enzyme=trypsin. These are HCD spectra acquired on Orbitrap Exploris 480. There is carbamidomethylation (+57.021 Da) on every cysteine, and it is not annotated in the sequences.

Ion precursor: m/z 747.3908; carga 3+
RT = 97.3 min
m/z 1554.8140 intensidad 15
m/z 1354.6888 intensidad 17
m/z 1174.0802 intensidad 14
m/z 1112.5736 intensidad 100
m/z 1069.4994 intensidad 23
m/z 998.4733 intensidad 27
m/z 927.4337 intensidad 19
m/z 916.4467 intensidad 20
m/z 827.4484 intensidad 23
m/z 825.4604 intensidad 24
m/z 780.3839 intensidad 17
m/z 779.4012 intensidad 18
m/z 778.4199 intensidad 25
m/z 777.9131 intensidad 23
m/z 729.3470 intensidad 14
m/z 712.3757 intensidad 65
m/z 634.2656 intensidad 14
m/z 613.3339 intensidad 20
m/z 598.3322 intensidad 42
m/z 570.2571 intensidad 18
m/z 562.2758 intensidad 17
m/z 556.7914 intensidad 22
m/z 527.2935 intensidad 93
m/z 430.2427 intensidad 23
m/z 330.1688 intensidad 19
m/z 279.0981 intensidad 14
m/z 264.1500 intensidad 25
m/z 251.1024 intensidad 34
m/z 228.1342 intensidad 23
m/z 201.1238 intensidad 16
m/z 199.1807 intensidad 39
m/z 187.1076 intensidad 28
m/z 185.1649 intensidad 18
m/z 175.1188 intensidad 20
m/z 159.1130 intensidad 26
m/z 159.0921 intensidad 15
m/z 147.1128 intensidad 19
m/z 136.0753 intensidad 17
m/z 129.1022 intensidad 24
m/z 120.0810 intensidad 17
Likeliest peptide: VSGNTQVTVEIPVHFINEEK - high, 90%
Chemical formula: C99H158N26O33
Precursor error: +0.9 ppm
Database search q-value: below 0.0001
Precursor neutral mass: 2239.151 Da
Order taken from the database: V1-S2, G3-Q6, T8-V9, P12-V13, F15-E19
Annotation:
147.1128  y(1)
779.4012  y(6)
916.4467  y(7)
1112.5736  y(9)
556.7914  y(9)(2+)
613.3339  y(10)(2+)
1354.6888  y(11)
1554.8140  y(13)
777.9131  y(13)(2+)
827.4484  y(14)(2+)
187.1076  b(2)
129.1022  y(1)-H2O
570.2571  b(6)-NH3
998.4733  b(10)-NH3
159.1130  a(2)
330.1688  int(TVE)
120.0810  imm. F
778.4199  y(13)(2+) M+1